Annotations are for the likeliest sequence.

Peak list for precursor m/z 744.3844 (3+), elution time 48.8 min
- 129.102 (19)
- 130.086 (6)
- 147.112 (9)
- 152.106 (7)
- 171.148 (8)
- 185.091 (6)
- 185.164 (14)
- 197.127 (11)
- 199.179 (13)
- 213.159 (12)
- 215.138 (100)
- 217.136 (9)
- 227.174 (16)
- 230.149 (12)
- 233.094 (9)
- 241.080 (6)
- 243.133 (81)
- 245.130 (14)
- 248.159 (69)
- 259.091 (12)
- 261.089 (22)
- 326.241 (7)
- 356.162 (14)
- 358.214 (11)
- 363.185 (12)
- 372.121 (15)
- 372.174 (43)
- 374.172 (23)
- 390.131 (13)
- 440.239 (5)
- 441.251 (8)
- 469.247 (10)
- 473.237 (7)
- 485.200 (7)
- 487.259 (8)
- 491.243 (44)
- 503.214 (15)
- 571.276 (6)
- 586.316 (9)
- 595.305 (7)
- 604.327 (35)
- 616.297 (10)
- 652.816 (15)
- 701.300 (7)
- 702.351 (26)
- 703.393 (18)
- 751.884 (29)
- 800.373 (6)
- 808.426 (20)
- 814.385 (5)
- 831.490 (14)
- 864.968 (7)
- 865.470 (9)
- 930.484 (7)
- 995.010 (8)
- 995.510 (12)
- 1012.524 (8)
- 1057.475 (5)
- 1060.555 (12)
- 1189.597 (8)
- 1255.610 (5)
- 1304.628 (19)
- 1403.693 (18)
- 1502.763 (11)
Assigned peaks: 147.112 = y1 +K, 248.159 = y2 +T, 363.185 = y3 +D, 491.243 = y5 +GA, 604.327 = y6 +I, 703.393 = y7 +V, 831.490 = y8 +K, 1060.555 = y10 +ND, 1189.597 = y11 +E, 595.305 = y11^2, 1304.628 = y12 +D, 652.816 = y12^2, 1403.693 = y13 +V, 702.351 = y13^2, 1502.763 = y14 +V, 751.884 = y14^2, 808.426 = y15^2 +I, 864.968 = y16^2 +L, 930.484 = y17^2 +M, 995.010 = y18^2 +E, 243.133 = b2 +LE, 372.174 = b3 +E, 503.214 = b4 +M, 616.297 = b5 +L, 129.102 = y1-H2O, 130.086 = y1-NH3, 230.149 = y2-H2O, 473.237 = y5-H2O, 586.316 = y6-H2O, 485.200 = b4-H2O, 215.138 = a2, 185.164 = internal IV-CO, 199.179 = internal LI-CO, 213.159 = internal IV, 217.136 = internal ML-CO, 227.174 = internal LI, 233.094 = internal EM-CO, 241.080 = internal EE-H2O, 245.130 = internal ML, 259.091 = internal EE, 261.089 = internal EM, 326.241 = internal LIV, 356.162 = internal EML-H2O, 358.214 = internal MLI, 372.121 = internal EEM-H2O, 374.172 = internal EML, 390.131 = internal EEM, 487.259 = internal EMLI, 865.470 = y16^2 iso1, 995.510 = y18^2 iso1
Call: LEEMLIVVDENDKVIGADTK
Confidence: 0.99
Next best: n/a
Modifications: none; Molecular formula: C96H163N23O35S; Theoretical neutral mass: 2230.1403 Da; Bonds covered: 16 of 19

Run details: The sample derives from Homo sapiens. Cleaved with trypsin. Method used for fragmentation: HCD.